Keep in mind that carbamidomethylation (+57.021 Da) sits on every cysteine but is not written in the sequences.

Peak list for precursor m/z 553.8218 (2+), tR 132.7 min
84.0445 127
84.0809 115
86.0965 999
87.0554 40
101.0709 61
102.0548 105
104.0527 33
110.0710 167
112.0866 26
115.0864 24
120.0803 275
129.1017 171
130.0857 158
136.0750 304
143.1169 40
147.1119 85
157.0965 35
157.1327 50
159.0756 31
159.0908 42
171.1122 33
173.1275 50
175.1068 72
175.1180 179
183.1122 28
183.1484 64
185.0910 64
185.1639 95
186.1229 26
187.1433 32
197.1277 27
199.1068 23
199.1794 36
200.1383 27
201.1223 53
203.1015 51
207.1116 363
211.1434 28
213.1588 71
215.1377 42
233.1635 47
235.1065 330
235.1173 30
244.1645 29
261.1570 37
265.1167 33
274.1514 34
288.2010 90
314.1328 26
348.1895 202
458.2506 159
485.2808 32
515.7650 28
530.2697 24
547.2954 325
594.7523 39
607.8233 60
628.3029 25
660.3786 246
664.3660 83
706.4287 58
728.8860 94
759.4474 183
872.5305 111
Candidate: SFLVLPFQR
Confidence: confident
Theoretical neutral mass: 1105.6284 Da; Mass error: +0.6 ppm; Explained intensity: 58%; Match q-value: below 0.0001; Measured neutral mass: 1105.629 Da
Marked peaks:
Imm-Q-NH3 84.0445
Imm-L/I 86.0965
Imm-Q 101.0709
Imm-R-NH3 112.0866
Imm-F 120.0803
y1 175.1180
int LP-CO 183.1484
int LV-CO 185.1639
a2 207.1116
int LP 211.1434
int LV 213.1588
int FL-CO 233.1635
b2 235.1065
int FL 261.1570
y4^2 274.1514
b3 348.1895
y4-NH3 530.2697
y4 547.2954
y5 660.3786
y6 759.4474
y7 872.5305

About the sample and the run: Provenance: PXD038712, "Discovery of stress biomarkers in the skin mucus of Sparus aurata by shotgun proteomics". The biological source of the sample is Sparus aurata. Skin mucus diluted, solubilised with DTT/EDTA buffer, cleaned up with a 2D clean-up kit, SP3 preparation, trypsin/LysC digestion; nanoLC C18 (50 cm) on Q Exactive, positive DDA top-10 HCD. The sample: material: skin mucus; treatment: hypoxia. Cleavage enzyme: trypsin. The instrument in this experiment was Q Exactive.